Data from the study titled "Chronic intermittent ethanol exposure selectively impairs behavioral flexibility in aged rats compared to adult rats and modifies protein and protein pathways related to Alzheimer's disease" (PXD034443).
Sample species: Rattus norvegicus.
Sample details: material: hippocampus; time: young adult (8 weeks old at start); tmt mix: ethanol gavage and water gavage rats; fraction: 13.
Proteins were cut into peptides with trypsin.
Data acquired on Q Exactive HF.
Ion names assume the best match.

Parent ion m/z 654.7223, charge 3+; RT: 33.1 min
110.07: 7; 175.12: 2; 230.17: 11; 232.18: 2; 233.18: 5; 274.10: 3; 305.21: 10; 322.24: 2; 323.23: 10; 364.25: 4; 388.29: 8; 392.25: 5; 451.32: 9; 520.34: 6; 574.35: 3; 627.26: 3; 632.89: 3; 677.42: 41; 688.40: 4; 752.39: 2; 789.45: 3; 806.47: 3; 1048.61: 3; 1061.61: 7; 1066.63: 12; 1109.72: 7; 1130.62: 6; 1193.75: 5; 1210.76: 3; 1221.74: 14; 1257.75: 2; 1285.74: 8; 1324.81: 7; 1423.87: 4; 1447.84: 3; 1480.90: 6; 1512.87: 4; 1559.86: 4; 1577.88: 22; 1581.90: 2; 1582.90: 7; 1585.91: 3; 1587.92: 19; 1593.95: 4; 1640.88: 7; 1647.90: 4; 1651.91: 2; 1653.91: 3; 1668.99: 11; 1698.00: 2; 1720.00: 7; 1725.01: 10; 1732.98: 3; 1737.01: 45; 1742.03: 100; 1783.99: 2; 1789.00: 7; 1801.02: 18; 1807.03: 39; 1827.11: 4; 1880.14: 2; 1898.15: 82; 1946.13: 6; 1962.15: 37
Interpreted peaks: 451.32 -> y(1) +K[TMTpro]; 677.42 -> y(3) +PE; 1109.72 -> y(4) +K[TMTpro]; 1210.76 -> y(5) +T; 1324.81 -> y(6) +N; 1423.87 -> y(7) +V; 392.25 -> b(1) +[TMTpro]-S; 752.39 -> b(4) +M[Oxidation]VN; 1285.74 -> b(6) +TK[TMTpro]; 1193.75 -> y(5)-17; 574.35 -> b(3)-64; 688.40 -> b(4)-64; 789.45 -> b(5)-64; 1221.74 -> b(6)-64; 1447.84 -> b(8)-64; 364.25 -> a(1); 1257.75 -> a(6); 1962.15 -> p; 305.21 -> intact tag
Ranked matches: {"[TMTpro]-SM[Oxidation]VNTK[TMTpro]PEK[TMTpro]": "90%"}
Monoisotopic mass: 1961.1437 Da; Precursor mass error: +0.7 ppm; Share of listed intensity explained: 25%; Bonds covered: 7 of 8; From protein: Hsp90 co-chaperone Cdc37 (Cdc37, Q63692); Protein positions: 128-136; Order not fixed by the main ion series: P7-E8